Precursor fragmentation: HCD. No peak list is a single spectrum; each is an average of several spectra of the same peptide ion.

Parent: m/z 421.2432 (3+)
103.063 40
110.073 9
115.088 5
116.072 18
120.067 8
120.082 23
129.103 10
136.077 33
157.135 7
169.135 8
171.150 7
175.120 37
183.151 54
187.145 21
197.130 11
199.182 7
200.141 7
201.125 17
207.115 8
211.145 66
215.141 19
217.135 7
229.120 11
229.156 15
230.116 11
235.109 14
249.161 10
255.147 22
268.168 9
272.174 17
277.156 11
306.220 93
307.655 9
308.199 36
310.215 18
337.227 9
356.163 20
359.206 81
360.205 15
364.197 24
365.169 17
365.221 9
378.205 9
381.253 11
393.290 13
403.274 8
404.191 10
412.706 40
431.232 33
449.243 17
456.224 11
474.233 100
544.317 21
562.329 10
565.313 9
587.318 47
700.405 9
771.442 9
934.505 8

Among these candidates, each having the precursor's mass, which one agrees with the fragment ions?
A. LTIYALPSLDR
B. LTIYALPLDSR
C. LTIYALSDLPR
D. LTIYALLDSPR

D. Compare the matched b and y ions: 7 for A, 7 for B, 8 for C and 10 for D.

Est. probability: 99%
Labelled peaks: 175.12 y1 +R, 272.17 y2 +P, 359.21 y3 +S, 474.23 y4 +D, 587.32 y5 +L, 700.41 y6 +L, 771.44 y7 +A, 934.51 y8 +Y, 215.14 b2 +LT, 562.33 b5 +IYA, 255.15 y2-NH3, 456.22 y4-H2O, 197.13 b2-H2O, 310.22 b3-H2O, 544.32 b5-H2O, 187.15 a2, 378.21 TIY internal, 449.24 TIYA internal, 136.08 immonium Y, 360.21 y3 isotope